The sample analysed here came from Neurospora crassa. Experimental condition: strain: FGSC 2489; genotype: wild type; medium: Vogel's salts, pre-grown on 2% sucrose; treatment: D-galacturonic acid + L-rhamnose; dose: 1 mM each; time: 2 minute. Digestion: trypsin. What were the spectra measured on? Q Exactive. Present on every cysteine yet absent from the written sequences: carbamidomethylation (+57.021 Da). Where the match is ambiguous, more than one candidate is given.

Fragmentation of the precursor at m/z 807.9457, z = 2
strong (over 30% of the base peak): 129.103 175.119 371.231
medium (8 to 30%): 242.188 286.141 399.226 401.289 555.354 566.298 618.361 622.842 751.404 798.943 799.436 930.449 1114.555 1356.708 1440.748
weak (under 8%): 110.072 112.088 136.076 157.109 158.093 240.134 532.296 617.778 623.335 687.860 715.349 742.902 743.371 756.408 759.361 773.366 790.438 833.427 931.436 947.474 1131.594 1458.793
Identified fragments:
* 112.088 = imm. R-NH3
* 157.109 = y1-H2O
* 158.093 = y1-NH3
* 175.119 = y1
* 242.188 = b2
* 371.231 = b3
* 532.296 = y4
* 555.354 = b5
* 566.298 = y10^2
* 622.842 = y11^2
* 715.349 = y6-NH3
* 742.902 = y13-NH3^2
* 751.404 = y13^2
* 798.943 = prec-H2O^2
* 799.436 = prec-NH3^2
* 833.427 = y7
* 930.449 = y8-NH3
* 947.474 = y8
* 1114.555 = y10-NH3
* 1131.594 = y10
* 1356.708 = y12-NH3
What it could be:
#1 IKEIAINTAESNRR (prob. 0.99)
Mods: none
Elemental formula: C67H119N23O23
Calculated monoisotopic mass: 1613.8849 Da
Explained intensity: 56%
Bonds covered: 9 of 13
Stretches of unproven order: T8-E10, S11-R13